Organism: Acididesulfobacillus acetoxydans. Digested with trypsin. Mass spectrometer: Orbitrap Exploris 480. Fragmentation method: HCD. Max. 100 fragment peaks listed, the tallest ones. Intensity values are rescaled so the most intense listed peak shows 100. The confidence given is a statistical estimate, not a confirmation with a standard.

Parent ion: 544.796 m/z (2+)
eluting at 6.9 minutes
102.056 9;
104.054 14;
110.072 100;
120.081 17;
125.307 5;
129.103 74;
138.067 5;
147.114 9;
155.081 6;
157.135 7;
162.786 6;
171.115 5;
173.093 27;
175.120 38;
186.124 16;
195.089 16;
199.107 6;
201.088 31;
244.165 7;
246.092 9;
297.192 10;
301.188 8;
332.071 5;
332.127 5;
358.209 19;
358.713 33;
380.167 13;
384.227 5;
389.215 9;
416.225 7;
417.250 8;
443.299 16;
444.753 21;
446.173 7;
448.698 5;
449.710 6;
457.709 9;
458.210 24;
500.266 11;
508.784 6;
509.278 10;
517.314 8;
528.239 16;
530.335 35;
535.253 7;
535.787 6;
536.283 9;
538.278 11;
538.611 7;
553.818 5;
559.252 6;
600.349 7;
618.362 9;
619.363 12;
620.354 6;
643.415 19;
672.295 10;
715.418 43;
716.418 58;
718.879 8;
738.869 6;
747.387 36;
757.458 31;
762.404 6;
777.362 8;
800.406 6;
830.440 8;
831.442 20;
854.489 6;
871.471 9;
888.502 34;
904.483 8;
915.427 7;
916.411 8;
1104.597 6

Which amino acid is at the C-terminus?
Lysine (K)

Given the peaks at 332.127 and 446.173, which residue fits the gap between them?
The gap comes to 114.046. The residue that fits is asparagine (N), residue mass 114.043.

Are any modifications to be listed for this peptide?
None.

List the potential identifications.
AEMNISPAKK
Confidence: 0.99

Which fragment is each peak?
m/z 129.103: y1-H2O
m/z 530.335: y5
m/z 888.502: y8
m/z 201.088: b2
m/z 757.458: y7
m/z 173.093: a2
m/z 444.753: y8++
m/z 643.415: y6
m/z 443.299: y4
m/z 104.054: imm M
m/z 500.266: y9-H2O++
m/z 509.278: y9++
m/z 297.192: internal-PAK
m/z 871.471: y8-NH3
m/z 102.056: imm E
m/z 536.283: prec-NH3++
m/z 147.114: y1
m/z 446.173: b4
m/z 559.252: b5
m/z 535.787: prec-H2O++
m/z 384.227: internal-SPAK
m/z 332.127: b3
Probably mixed in: HGGGAFSGKDPTKVDR (3+, m/z 543.61): y1 175.120, b2 195.089, b5 380.167, y3 389.215, y4 517.314, y5 618.362, y7 830.440